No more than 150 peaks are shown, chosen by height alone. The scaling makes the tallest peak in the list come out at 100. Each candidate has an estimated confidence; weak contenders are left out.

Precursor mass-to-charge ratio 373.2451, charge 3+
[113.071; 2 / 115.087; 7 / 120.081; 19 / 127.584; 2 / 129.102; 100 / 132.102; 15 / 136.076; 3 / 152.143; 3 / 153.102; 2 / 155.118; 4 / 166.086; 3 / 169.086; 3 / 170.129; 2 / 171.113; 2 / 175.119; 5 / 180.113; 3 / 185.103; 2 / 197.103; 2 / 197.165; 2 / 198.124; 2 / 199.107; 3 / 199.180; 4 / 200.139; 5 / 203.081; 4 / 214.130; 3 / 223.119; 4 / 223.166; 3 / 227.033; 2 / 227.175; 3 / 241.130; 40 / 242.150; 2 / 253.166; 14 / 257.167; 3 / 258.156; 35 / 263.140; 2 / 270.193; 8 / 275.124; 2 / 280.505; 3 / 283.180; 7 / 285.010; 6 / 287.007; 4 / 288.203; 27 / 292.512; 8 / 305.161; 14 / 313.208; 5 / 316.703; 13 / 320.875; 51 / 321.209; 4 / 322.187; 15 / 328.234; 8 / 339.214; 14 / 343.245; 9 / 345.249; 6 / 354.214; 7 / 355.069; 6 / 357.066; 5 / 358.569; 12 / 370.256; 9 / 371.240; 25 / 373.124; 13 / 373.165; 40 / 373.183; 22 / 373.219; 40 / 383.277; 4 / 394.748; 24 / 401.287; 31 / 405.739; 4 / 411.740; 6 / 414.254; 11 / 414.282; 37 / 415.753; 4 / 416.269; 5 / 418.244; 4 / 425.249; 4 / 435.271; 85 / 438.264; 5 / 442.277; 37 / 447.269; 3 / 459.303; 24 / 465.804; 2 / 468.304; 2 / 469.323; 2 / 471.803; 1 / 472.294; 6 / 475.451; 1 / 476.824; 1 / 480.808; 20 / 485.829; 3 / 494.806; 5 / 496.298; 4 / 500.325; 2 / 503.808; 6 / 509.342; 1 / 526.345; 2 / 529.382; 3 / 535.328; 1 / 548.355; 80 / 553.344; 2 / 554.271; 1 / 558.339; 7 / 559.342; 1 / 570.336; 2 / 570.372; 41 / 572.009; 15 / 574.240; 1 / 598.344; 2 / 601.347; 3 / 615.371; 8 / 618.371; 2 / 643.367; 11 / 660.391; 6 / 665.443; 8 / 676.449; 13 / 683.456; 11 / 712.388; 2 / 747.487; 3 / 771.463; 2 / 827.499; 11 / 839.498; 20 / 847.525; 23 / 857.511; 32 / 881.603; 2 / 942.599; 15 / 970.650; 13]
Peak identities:
m/z 166.086: y1
m/z 322.187: y2
m/z 435.271: y3
m/z 548.355: y4
m/z 676.449: y5
m/z 747.487: y6
m/z 258.156: b2
m/z 371.240: b3
m/z 442.277: b4
m/z 570.372: b5
m/z 683.456: b6
m/z 476.824: b8(2+)
m/z 305.161: y2-NH3
m/z 418.244: y3-NH3
m/z 500.325: y8-NH3(2+)
m/z 241.130: b2-NH3
m/z 354.214: b3-NH3
m/z 425.249: b4-NH3
m/z 553.344: b5-NH3
m/z 665.443: b6-H2O
m/z 343.245: a3
m/z 414.282: a4
m/z 383.277: internal LLR
m/z 469.323: internal RLAK
m/z 120.081: immonium F
Sequence: TRLAKLLRF
Certainty: very high, 99%
Monoisotopic mass: 1116.7131 Da
Cleavages seen: 7 of 8
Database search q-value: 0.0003
Observed mass: 1116.713 Da
Order taken from the database: T1-R2

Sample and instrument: Sample origin: Homo sapiens. Sample details: material: lung tumor tissue; clinical group: non-small cell lung carcinoma; extract: MHC class I immunoprecipitation (W6/32), eluted peptides. Digestion enzyme: none used. Note that the instrument was orbitrap.